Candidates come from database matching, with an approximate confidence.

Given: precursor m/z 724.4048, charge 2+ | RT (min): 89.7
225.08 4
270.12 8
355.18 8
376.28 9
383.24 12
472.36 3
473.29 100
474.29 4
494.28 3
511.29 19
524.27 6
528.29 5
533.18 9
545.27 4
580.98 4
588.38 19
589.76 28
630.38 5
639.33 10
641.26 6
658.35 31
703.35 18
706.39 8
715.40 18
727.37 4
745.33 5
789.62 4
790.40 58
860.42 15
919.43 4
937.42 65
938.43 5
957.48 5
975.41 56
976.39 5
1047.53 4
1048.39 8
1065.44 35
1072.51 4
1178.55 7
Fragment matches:
ion	m/z
b3	270.12
a4	355.18
y1	376.28
b4	383.24
y2	473.29
y2 M+1	474.29
b5-NH3	494.28
b5	511.29
y7-H2O++	524.27
y7++	533.18
y3	588.38
y8++	589.76
y9++	639.33
b6-NH3	641.26
b6	658.35
y4	703.35
parent-H2O++	715.40
b7-H2O	727.37
b7	745.33
y5	790.40
b8	860.42
y6-H2O	919.43
y6	937.42
y6 M+1	938.43
b9-H2O	957.48
b9	975.41
b9 M+1	976.39
y7-H2O	1047.53
y7-NH3	1048.39
y7	1065.44
b10	1072.51
y8	1178.55
Leading candidate: VAVIQFSDDPK[+229.1629]
P(correct): 0.99
Molecular formula: C63[13C]4H107N14[15N]O20; Theoretical neutral mass: 1446.7921 Da; Precursor mass error: +2.0 ppm; Intensity explained: 94%; Bonds covered: 9 of 10; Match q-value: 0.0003; Source protein: Collagen alpha-3(VI) chain (COL6A3, P12111)

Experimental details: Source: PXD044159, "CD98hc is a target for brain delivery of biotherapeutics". Biological source: Homo sapiens. Enzyme: trypsin. The measurements used Orbitrap Fusion as the mass spectrometer and CID for fragmentation. Expect fragment mass errors of up to 0.5 m/z.